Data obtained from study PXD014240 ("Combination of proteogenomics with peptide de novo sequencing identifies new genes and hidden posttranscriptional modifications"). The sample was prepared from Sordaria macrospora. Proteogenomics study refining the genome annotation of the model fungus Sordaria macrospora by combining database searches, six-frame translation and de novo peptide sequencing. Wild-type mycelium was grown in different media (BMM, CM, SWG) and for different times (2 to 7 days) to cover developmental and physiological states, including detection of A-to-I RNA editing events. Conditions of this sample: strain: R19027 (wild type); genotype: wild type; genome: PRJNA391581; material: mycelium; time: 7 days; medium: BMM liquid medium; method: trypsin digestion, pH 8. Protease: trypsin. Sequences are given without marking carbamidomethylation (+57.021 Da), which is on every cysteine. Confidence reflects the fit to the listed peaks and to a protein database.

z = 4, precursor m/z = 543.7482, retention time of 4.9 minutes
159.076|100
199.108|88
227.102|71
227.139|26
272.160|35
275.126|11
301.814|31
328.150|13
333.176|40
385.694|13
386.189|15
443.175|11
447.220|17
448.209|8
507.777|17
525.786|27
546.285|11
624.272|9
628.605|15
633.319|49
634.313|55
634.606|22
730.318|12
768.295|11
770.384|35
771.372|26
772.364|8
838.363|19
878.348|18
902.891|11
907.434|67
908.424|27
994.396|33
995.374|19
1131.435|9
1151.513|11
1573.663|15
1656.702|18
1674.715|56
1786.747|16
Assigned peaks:
ion	m/z
y3 +GEK	333.18
y4 +N	447.22
y5 +V	546.29
y6 +S	633.32
y7 +H	770.38
y7++	385.69
y14++	730.32
y15 +N	1573.66
y16 +T	1674.72
b2 +SA	159.08
b3 +L	272.16
b9	907.43
y16-H2O	1656.70
y17-NH3	1786.75
b13-H2O++	624.27
int PE-CO	199.11
int PE	227.10
int HH	275.13
int PET	328.15
First choice: SALPETNGHN(+0.98)GADHHSVNGEK
Conf.: toss-up
Runners-up: SALPETN(+0.98)GHNGADHHSVNGEK - long shot
Measured neutral mass: 2170.964 Da